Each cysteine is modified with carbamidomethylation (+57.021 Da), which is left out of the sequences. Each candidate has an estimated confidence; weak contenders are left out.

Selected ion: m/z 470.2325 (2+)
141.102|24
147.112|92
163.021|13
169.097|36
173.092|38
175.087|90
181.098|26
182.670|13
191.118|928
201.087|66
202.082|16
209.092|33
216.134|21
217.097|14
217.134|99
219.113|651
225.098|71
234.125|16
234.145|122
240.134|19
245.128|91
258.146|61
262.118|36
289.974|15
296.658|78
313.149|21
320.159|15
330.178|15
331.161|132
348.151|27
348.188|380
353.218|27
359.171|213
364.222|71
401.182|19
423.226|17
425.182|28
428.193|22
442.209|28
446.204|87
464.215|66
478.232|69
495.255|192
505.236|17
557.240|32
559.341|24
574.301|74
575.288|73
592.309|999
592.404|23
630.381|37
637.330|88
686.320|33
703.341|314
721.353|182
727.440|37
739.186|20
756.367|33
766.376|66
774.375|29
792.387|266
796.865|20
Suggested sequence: FAEPFNSK (firm)
Modifications: none; Elemental formula: C44H62N10O13; Precursor mass error: +0.7 ppm; Explained intensity: 81%; Bonds covered: 7 of 7; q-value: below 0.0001; Protein: Adventurous gliding motility protein U (agmU, Q6MPL7); Organism: Bdellovibrio bacteriovorus; Precursor neutral mass: 938.450 Da
Fragment assignments:
141.102|24 = ?
147.112|92 = y1
163.021|13 = ?
169.097|36 = ?
173.092|38 = internal AE-CO
175.087|90 = ?
181.098|26 = ?
182.670|13 = ?
191.118|928 = a2
201.087|66 = internal AE
202.082|16 = internal NS
209.092|33 = ?
216.134|21 = y2-H2O
217.097|14 = ?
217.134|99 = internal PF-CO
219.113|651 = b2
225.098|71 = ?
234.125|16 = internal FN-CO
234.145|122 = y2
240.134|19 = ?
245.128|91 = internal PF
258.146|61 = ?
262.118|36 = internal FN
289.974|15 = ?
296.658|78 = y5++
313.149|21 = ?
320.159|15 = a3
330.178|15 = y3-H2O
331.161|132 = y3-NH3
348.151|27 = ?
348.188|380 = y3
353.218|27 = ?
359.171|213 = internal PFN
364.222|71 = ?
401.182|19 = ?
423.226|17 = ?
425.182|28 = ?
428.193|22 = ?
442.209|28 = ?
446.204|87 = internal PFNS
464.215|66 = ?
478.232|69 = y4-NH3
495.255|192 = y4
505.236|17 = ?
557.240|32 = ?
559.341|24 = ?
574.301|74 = y5-H2O
575.288|73 = ?
592.309|999 = y5
592.404|23 = ?
630.381|37 = ?
637.330|88 = ?
686.320|33 = ?
703.341|314 = y6-H2O
721.353|182 = y6
727.440|37 = ?
739.186|20 = ?
756.367|33 = ?
766.376|66 = ?
774.375|29 = y7-H2O
792.387|266 = y7
796.865|20 = ?

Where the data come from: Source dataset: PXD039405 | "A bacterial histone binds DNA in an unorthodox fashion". Recorded for this sample: organism: Bdellovibrio bacteriovorus; material: cells; extract: whole cell extract; method: Q Exactive, HCD, 120 min gradient. Digest: trypsin. Fragmentation technique: HCD.